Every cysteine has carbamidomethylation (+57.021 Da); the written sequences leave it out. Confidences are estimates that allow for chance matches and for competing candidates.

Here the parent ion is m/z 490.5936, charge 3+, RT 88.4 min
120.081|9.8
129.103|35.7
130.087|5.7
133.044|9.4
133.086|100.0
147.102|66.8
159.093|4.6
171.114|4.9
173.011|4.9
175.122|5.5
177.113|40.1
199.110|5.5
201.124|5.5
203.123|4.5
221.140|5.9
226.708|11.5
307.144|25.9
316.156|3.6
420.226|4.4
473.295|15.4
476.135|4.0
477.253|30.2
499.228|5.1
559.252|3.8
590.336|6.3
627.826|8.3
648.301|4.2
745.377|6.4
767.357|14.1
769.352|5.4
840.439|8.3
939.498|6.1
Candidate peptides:
1. SKDSLVDIIGICK plus a sodium ion in place of a proton (+21.982 Da), site not determined, 90%
Species: Homo sapiens
Marked peaks:
120.081|9.8 ?
129.103|35.7 y_1-H2O+
130.087|5.7 y_1-NH3+
133.044|9.4 C(cam) immonium
133.086|100.0 ?
147.102|66.8 ?
159.093|4.6 ?
171.114|4.9 ?
173.011|4.9 ?
175.122|5.5 ?
177.113|40.1 ?
199.110|5.5 b_2-NH3+
201.124|5.5 ?
203.123|4.5 ?
221.140|5.9 ?
226.708|11.5 ?
307.144|25.9 y_2+
316.156|3.6 ?
420.226|4.4 y_3+
473.295|15.4 ?
476.135|4.0 ?
477.253|30.2 y_4+
499.228|5.1 ?
559.252|3.8 ?
590.336|6.3 y_5+
627.826|8.3 y_11++
648.301|4.2 ?
745.377|6.4 ?
767.357|14.1 b_7+
769.352|5.4 ?
840.439|8.3 y_7+
939.498|6.1 y_8+

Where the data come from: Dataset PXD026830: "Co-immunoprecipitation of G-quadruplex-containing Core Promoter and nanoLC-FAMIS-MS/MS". Organism of origin: Homo sapiens. Sample details: strain: HEK293T; material: nuclear extract; extract: pull-down with biotinylated G4-containing core promoter DNA; treatment: vehicle (DMSO). Digest: trypsin. Spectra were acquired by HCD fragmentation; the instrument was Orbitrap Exploris 480.